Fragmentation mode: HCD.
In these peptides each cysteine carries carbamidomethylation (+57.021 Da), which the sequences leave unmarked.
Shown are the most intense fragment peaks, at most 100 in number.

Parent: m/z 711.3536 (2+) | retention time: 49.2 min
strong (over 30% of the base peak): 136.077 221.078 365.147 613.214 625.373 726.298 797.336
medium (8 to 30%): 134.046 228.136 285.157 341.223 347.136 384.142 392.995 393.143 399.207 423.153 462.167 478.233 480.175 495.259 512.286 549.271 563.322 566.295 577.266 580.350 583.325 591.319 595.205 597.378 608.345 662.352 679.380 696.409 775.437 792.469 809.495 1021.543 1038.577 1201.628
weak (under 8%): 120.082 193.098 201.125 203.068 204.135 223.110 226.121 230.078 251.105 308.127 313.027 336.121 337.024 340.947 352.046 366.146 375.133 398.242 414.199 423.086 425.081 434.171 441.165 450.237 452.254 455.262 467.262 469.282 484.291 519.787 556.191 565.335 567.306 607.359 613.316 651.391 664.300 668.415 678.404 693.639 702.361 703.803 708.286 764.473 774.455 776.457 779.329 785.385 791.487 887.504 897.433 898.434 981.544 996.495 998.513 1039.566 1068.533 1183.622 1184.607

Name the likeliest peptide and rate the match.
INLNGIAIGDGYSD
Match confidence: 0.99

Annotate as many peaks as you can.
y1 (134.046), imm. Y (136.077), y2-H2O (203.068), y2 (221.078), int YS-CO (223.110), b2 (228.136), int GDG (230.078), int YS (251.105), int LNG (285.157), int GYS (308.127), int DGY (336.121), b3 (341.223), y3 (384.142), int GDGY (393.143), int LNGI (398.242), y4-H2O (423.153), y4 (441.165), b4 (455.262), a5 (484.291), b5-NH3 (495.259), b5 (512.286), y5 (556.191), y6-H2O (595.205), a6 (597.378), b6-H2O (607.359), b6-NH3 (608.345), y6 (613.214), b6 (625.373), a7 (668.415), b7-H2O (678.404), b7-NH3 (679.380), b7 (696.409), y7-H2O (708.286), y7 (726.298), y8-H2O (779.329), b8-H2O (791.487), b8-NH3 (792.469), y8 (797.336), b8 (809.495), b10 (981.544), b11-NH3 (1021.543), b12-H2O (1183.622), b12-NH3 (1184.607), b12 (1201.628)